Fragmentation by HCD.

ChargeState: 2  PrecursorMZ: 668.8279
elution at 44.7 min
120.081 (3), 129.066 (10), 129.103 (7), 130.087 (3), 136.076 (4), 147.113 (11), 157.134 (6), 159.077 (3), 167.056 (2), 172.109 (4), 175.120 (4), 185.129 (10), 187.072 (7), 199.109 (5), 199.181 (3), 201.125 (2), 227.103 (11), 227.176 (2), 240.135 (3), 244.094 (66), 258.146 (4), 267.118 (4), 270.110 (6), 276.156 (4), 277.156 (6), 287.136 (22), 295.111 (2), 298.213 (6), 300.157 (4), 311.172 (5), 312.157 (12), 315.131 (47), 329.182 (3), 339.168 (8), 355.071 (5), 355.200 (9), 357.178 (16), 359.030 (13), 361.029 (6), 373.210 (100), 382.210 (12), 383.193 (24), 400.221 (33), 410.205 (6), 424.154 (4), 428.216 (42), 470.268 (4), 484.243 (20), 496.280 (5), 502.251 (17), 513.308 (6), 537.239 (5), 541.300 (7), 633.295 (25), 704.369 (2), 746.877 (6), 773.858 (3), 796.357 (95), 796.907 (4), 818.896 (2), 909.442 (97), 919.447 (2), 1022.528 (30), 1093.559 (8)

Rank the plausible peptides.
AGDALIYMEPEK
How sure: 99%

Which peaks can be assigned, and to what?
m/z 129.066: b2
m/z 129.103: y1-18
m/z 130.087: y1-17
m/z 136.076: imm(Y)
m/z 147.113: y1
m/z 157.134: int(AL-28)
m/z 159.077: int(DA-28)
m/z 185.129: int(AL)
m/z 187.072: int(DA)
m/z 199.109: int(EP-28)
m/z 199.181: int(LI-28)
m/z 227.103: int(EP)
m/z 227.176: int(LI)
m/z 244.094: b3
m/z 258.146: y2-18
m/z 267.118: int(YM-28)
m/z 276.156: y2
m/z 277.156: int(IY)
m/z 287.136: a4
m/z 295.111: int(YM)
m/z 298.213: int(ALI)
m/z 300.157: int(DAL)
m/z 315.131: b4
m/z 355.200: y3-18
m/z 357.178: int(GDAL)
m/z 373.210: y3
m/z 400.221: a5
m/z 410.205: b5-18
m/z 424.154: int(YME)
m/z 428.216: b5
m/z 484.243: y4-18
m/z 502.251: y4
m/z 513.308: a6
m/z 537.239: int(IYME)
m/z 541.300: b6
m/z 633.295: y5
m/z 704.369: b7
m/z 796.357: y6
m/z 909.442: y7
m/z 1022.528: y8
m/z 1093.559: y9

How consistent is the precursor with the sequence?
The computed m/z is 668.8263; the error is therefore +2.4 ppm.

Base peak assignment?
Ion: y3. m/z: 373.210. Corresponds to the last 3 residues (PEK), charge 1+.